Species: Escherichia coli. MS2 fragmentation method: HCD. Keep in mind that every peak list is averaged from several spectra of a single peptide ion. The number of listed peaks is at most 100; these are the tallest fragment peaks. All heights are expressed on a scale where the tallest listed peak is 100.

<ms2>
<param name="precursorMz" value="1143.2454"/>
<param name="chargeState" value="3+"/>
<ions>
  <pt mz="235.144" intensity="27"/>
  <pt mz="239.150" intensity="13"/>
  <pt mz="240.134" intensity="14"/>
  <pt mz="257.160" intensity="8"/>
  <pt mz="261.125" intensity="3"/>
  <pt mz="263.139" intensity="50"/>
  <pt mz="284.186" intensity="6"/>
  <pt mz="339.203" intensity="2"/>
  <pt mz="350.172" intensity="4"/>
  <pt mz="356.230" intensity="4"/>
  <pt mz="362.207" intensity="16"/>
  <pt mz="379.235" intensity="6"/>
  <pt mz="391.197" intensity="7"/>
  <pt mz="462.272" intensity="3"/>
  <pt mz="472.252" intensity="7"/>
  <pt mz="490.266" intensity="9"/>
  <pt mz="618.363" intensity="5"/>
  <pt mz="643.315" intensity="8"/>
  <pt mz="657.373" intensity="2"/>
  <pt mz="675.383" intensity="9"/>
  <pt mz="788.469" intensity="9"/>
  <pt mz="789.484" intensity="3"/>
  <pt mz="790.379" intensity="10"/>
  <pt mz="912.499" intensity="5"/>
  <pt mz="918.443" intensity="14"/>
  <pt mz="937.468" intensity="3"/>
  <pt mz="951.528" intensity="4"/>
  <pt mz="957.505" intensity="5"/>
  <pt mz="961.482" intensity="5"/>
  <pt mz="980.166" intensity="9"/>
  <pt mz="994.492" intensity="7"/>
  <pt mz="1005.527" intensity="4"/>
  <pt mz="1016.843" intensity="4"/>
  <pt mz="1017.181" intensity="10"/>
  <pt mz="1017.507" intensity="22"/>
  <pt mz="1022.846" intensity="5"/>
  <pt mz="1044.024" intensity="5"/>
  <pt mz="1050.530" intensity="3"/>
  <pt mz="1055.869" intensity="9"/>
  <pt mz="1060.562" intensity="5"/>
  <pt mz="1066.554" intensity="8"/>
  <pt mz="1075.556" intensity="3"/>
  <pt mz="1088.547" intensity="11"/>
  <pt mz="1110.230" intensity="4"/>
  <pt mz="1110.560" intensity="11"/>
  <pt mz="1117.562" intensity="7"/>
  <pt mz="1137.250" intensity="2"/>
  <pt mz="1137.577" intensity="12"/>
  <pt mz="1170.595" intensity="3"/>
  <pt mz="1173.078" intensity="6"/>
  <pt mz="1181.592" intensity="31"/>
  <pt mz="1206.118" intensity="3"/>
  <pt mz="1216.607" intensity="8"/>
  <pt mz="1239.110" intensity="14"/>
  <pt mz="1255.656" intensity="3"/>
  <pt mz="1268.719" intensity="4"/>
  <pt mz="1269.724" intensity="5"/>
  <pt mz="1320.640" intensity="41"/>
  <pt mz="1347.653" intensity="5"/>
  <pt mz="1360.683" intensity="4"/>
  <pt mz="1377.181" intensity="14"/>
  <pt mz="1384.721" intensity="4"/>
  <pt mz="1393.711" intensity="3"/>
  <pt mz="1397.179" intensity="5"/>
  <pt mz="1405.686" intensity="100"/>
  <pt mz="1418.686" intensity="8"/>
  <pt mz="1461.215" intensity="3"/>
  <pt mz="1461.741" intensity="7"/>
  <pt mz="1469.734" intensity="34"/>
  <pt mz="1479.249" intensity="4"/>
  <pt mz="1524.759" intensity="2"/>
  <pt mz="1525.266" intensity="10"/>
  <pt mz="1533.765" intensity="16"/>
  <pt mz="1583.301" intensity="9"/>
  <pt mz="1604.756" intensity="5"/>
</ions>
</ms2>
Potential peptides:
1) VYVQKGIYDQFVNRLGEAMQAVQFGNPAER: 99%
Modifications: none
Elemental formula: C153H235N43O45S
Monoisotopic mass: 3426.7143 Da
Matched intensity: 84%
Backbone bonds with an ion: 23 of 29
Organism: Escherichia coli
Assigned peaks:
m/z 235.144: a2
m/z 257.160: internal QK
m/z 263.139: b2
m/z 356.230: internal VQK
m/z 362.207: b3
m/z 391.197: internal YVQ
m/z 462.272: a4
m/z 472.252: y4
m/z 490.266: b4
m/z 618.363: b5
m/z 643.315: y6
m/z 657.373: b6-18
m/z 675.383: b6
m/z 788.469: b7
m/z 789.484: b7 13C
m/z 790.379: y7
m/z 912.499: b15^2
m/z 918.443: y8
m/z 937.468: y17^2
m/z 951.528: b8
m/z 994.492: y18^2
m/z 1005.527: b17^2
m/z 1017.507: y9
m/z 1022.846: y27^3
m/z 1044.024: y19^2
m/z 1055.869: y28^3
m/z 1066.554: b9
m/z 1088.547: y10
m/z 1110.230: y29^3
m/z 1110.560: y29^3 13C
m/z 1117.562: y20^2
m/z 1137.250: precursor-18^3
m/z 1137.577: precursor-17^3
m/z 1170.595: b20^2
m/z 1173.078: y21-17^2
m/z 1181.592: y21^2
m/z 1206.118: b21^2
m/z 1216.607: y11
m/z 1239.110: y22^2
m/z 1255.656: b22^2
m/z 1320.640: y23^2
m/z 1347.653: y12
m/z 1377.181: y24^2
m/z 1397.179: y25-17^2
m/z 1405.686: y25^2
m/z 1418.686: y13
m/z 1461.215: y26-17^2
m/z 1469.734: y26^2
m/z 1524.759: y27-18^2
m/z 1525.266: y27-17^2
m/z 1533.765: y27^2
m/z 1583.301: y28^2
m/z 1604.756: y15